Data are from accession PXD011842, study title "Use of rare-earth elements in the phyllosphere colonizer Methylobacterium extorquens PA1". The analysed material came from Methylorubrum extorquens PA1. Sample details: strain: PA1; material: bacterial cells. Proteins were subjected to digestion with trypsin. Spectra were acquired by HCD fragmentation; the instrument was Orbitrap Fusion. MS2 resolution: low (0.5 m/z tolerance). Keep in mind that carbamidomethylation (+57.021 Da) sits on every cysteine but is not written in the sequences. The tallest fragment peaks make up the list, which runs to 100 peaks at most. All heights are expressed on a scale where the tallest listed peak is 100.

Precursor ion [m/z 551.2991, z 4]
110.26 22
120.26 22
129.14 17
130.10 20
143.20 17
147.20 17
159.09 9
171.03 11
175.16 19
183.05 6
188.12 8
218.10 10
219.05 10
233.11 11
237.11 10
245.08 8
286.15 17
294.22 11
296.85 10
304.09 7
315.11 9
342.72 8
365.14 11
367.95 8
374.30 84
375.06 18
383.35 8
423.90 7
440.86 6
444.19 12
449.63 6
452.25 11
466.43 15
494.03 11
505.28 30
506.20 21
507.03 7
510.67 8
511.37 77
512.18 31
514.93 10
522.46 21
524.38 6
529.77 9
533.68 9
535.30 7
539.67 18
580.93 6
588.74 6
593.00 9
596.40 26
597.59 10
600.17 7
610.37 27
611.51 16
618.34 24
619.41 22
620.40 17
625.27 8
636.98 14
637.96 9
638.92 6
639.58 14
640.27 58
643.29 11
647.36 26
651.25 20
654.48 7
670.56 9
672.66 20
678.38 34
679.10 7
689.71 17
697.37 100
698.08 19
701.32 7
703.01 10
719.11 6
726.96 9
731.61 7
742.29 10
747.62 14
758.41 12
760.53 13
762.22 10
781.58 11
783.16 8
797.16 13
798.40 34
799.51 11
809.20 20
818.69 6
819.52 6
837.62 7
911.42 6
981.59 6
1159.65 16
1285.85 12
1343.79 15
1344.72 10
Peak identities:
H immonium 110.26
F immonium 120.26
y1-H2O 129.14
y1-NH3 130.10
a2 143.20
y1 147.20
b2 171.03
y2 218.10
b3 286.15
y7++ 374.30
y9++ 466.43
y5 511.37
y5 isotope 512.18
b10++ 522.46
y6 610.37
y19+++ 678.38
y13++ 689.71
y20+++ 697.37
y7 747.62
y14++ 758.41
b15++ 797.16
b16-H2O++ 837.62
y11 1159.65
Call: LGDMGLTHAFLDALHVPPVAK (99%)
Mods: none; Calculated monoisotopic mass: 2201.1667 Da; Precursor error: +0.3 ppm; Share of listed intensity explained: 40%; Neutral mass: 2201.167 Da